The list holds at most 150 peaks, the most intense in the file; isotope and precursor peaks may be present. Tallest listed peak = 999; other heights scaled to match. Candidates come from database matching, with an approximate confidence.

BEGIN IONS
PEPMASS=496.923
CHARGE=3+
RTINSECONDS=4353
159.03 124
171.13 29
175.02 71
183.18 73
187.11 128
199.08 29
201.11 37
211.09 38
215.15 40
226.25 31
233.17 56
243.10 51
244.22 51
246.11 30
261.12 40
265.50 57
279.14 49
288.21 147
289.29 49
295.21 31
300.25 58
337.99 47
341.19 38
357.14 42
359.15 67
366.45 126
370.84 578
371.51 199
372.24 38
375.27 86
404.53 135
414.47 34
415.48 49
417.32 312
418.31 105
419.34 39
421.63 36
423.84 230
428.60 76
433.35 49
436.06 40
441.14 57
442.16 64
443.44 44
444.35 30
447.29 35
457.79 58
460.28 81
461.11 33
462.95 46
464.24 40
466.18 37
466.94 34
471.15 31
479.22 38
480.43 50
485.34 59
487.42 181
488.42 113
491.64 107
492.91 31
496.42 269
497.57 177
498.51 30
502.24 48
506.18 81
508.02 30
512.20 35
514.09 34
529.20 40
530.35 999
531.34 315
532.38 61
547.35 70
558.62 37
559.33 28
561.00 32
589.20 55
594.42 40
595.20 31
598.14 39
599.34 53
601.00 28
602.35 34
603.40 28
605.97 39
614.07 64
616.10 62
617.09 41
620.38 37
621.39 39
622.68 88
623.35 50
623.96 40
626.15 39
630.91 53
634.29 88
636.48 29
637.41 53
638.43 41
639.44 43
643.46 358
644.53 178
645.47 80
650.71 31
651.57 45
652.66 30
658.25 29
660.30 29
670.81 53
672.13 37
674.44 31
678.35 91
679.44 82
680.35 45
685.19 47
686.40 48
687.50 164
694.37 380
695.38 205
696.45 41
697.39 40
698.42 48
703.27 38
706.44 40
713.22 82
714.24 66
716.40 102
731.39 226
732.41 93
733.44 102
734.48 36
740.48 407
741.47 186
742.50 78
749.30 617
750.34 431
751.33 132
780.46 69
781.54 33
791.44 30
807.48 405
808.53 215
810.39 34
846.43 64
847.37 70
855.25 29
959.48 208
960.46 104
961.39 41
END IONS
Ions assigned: 288.21 -> y2 | 417.32 -> y3 | 530.35 -> y4 | 643.46 -> y5 | 740.48 -> y6 | 370.84 -> y6++ | 687.50 -> y12++ | 359.15 -> b3 | 460.28 -> b4 | 547.35 -> b5 | 634.29 -> b6 | 749.30 -> b7 | 375.27 -> b7++ | 846.43 -> b8 | 423.84 -> b8++ | 959.48 -> b9 | 678.35 -> y12-H2O++ | 418.31 -> y3 iso1 | 461.11 -> b4 iso1 | 531.34 -> y4 iso1 | 644.53 -> y5 iso1 | 741.47 -> y6 iso1 | 960.46 -> b9 iso1
Interpretation: DKDTSSDPLLELR
Match confidence: 99%
Other contenders: nothing close
Bond coverage: 10 of 12
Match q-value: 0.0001
Source protein: WD repeat-containing protein 74 (WDR74, Q6RFH5)
Residues: 116-128
Taxon: Homo sapiens
Observed mass: 1487.747 Da
Order taken from the database: K2-D3, L12-R13

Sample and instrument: Taxon: Homo sapiens. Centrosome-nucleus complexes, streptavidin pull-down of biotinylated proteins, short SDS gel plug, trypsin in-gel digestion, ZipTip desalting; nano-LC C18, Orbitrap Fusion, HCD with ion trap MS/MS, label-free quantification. The sample: strain: HEK293 Flp-In T-REx; material: centrosome-nucleus complexes; extract: streptavidin pull-down (BioID). Digestion was done with trypsin. These are CID spectra acquired on Orbitrap Fusion. Fragments were measured at unit resolution, so match them within 0.5 m/z.